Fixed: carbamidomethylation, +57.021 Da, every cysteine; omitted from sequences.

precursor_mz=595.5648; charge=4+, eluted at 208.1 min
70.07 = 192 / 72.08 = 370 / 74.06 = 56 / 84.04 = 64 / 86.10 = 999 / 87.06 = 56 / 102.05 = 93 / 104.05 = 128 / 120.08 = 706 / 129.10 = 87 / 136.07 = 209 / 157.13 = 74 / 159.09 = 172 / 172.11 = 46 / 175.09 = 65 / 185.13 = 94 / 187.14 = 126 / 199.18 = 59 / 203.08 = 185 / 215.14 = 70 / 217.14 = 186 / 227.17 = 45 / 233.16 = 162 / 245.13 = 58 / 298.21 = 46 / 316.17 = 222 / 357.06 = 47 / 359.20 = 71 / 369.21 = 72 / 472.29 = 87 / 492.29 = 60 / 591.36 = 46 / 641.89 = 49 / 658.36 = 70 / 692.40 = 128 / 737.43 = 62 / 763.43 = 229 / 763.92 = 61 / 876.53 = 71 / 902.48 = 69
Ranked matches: {"MIAILTENYGGKWPFWLSPR": "90%"}
Elemental formula: C114H167N27O27S
Precursor mass error: +2.3 ppm
Explained intensity: 69%
Protein: Threonine--tRNA ligase 1, cytoplasmic (TARS1, P26639)
Protein positions: 600-619
Observed mass: 2378.230 Da
Identified fragments:
70.07 = 192 [Imm-P] / 72.08 = 370 [unknown] / 74.06 = 56 [Imm-T] / 84.04 = 64 [Imm-E-H2O] / 86.10 = 999 [Imm-L/I] / 87.06 = 56 [Imm-N] / 102.05 = 93 [Imm-E] / 104.05 = 128 [Imm-M] / 120.08 = 706 [Imm-F] / 129.10 = 87 [unknown] / 136.07 = 209 [Imm-Y] / 157.13 = 74 [IA-CO internal] / 159.09 = 172 [Imm-W] / 172.11 = 46 [unknown] / 175.09 = 65 [unknown] / 185.13 = 94 [IA internal] / 187.14 = 126 [LT-CO internal] / 199.18 = 59 [IL-CO internal] / 203.08 = 185 [unknown] / 215.14 = 70 [LT internal] / 217.14 = 186 [a2+] / 227.17 = 45 [IL internal] / 233.16 = 162 [unknown] / 245.13 = 58 [b2+] / 298.21 = 46 [IAI internal] / 316.17 = 222 [b3+] / 357.06 = 47 [unknown] / 359.20 = 71 [y3+] / 369.21 = 72 [unknown] / 472.29 = 87 [y4+] / 492.29 = 60 [unknown] / 591.36 = 46 [unknown] / 641.89 = 49 [unknown] / 658.36 = 70 [y5+] / 692.40 = 128 [unknown] / 737.43 = 62 [unknown] / 763.43 = 229 [unknown] / 763.92 = 61 [unknown] / 876.53 = 71 [unknown] / 902.48 = 69 [y7+]
Apparently also in the isolation window: MALLATVLGRF, charge 2, m/z 596.35; its peaks: 203.08 b2+, 492.29 y4+, 591.36 y5+, 692.40 y6+, 876.53 y8+

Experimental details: The sample was taken from Homo sapiens. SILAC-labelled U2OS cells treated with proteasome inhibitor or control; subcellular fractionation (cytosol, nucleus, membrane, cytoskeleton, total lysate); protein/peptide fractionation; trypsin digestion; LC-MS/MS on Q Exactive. Enzymatic digestion was performed using trypsin. Dissociation method: HCD.